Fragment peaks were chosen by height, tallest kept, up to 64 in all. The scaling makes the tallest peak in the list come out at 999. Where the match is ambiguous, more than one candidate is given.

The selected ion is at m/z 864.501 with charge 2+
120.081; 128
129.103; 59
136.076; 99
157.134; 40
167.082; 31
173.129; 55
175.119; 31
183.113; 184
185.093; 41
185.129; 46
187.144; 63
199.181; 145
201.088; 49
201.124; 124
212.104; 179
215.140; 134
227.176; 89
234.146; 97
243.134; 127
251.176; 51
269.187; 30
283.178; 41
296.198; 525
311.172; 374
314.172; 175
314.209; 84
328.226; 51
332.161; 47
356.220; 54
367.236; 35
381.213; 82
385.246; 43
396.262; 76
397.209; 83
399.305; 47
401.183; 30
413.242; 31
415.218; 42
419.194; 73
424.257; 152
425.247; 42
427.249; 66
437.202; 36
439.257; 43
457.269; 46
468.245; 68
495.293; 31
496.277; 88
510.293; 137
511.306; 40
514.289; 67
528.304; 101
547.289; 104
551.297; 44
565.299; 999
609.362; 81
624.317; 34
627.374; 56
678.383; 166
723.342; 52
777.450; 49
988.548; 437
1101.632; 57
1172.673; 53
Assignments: y2 +SK 234.146, y3 +F 381.213, y4 +S 468.245, y5 +P 565.299, y6 +L 678.383, y7 +V 777.450, y9 +PN 988.548, y10 +L 1101.632, y11 +A 1172.673, b2 +VT 201.124, b3 +L 314.209, b6 +IEA 627.374, y1-H2O 129.103, y5-H2O 547.289, b2-H2O 183.113, b3-H2O 296.198, b6-H2O 609.362, a2 173.129, int(AL-CO) 157.134, int(PS-H2O) 167.082, int(PS) 185.093, int(AL) 185.129, int(TL-CO) 187.144, int(LI-CO) 199.181, int(EA) 201.088, int(PN) 212.104, int(TL) 215.140, int(LI) 227.176, int(IE) 243.134, int(PNV) 311.172, int(IEA) 314.172, int(TLI) 328.226, int(PSF) 332.161, int(LIE) 356.220, int(PSFS) 419.194, int(LPNV) 424.257, int(TLIE) 457.269, F immonium 120.081
Assignment: VTLIEALPNVLPSFSK - firm, 99%
Share of listed intensity explained: 79% | Bonds covered: 11 of 15 | From protein: NADH:ubiquinone reductase (non-electrogenic) (nde-2, Q7S2Y9) | Residues: 316-331 | Taxon: Neurospora crassa | Neutral mass: 1726.987 Da | Order not fixed by the main ion series: V1-T2, I4-E5, P8-N9, S15-K16

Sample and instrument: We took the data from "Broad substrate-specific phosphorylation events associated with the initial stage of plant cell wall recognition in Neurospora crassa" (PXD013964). Sample organism: Neurospora crassa. Experimental condition: strain: FGSC 2489; genotype: wild type; medium: Vogel's salts, pre-grown on 2% sucrose; treatment: cellobiose; dose: 0.5%; time: 2 minute. The proteins were cleaved with trypsin. Instrument | Q Exactive.